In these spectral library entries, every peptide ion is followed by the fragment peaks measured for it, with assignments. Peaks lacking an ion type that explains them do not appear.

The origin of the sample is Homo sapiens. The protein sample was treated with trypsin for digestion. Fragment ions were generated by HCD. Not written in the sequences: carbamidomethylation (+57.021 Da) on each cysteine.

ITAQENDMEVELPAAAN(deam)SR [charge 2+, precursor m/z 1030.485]
175.118 ... 174 y1
197.128 ... 36 b2-H2O
200.103 ... 98 internal AQ
215.138 ... 143 b2
244.092 ... 34 internal EN
258.107 ... 37 internal QE
262.150 ... 999 y2
268.165 ... 38 b3-H2O
301.150 ... 44 internal TAQ
377.177 ... 192 y3
414.233 ... 40 b4
430.192 ... 41 internal TAQE
448.214 ... 161 y4
502.224 ... 34 y5-NH3
519.254 ... 87 y5
590.289 ... 35 y6
669.330 ... 35 y7-H2O
687.341 ... 983 y7
755.326 ... 49 b7-NH3
772.341 ... 52 b7
800.431 ... 327 y8
929.468 ... 325 y9
1028.542 ... 237 y10
1131.501 ... 34 b10
1157.583 ... 210 y11
1288.616 ... 152 y12
1403.641 ... 115 y13
1517.678 ... 212 y14
1518.689 ... 225 y14 M+1
1646.724 ... 122 y15
1647.737 ... 135 y15 M+1
ID confidence: 0.99

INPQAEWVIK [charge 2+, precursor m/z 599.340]
129.103 ... 23 y1-H2O
130.087 ... 38 y1-NH3
147.114 ... 100 y1
185.165 ... 169 internal VI-CO
198.125 ... 20 internal PQ-CO
200.140 ... 67 a2
211.108 ... 96 b2-NH3
213.161 ... 73 internal VI
226.119 ... 135 internal PQ
228.135 ... 230 b2
260.197 ... 69 y2
297.156 ... 53 internal PQA
387.166 ... 18 internal AEW
426.200 ... 95 internal PQAE
428.244 ... 14 y7-H2O^2+
477.258 ... 89 y8-NH3^2+
485.773 ... 999 y8^2+
545.344 ... 39 y4
612.280 ... 87 internal PQAEW
674.387 ... 47 y5
711.346 ... 130 internal PQAEWV
745.426 ... 266 y6
873.483 ... 130 y7
970.539 ... 592 y8
1084.569 ... 22 y9
ID confidence: 0.90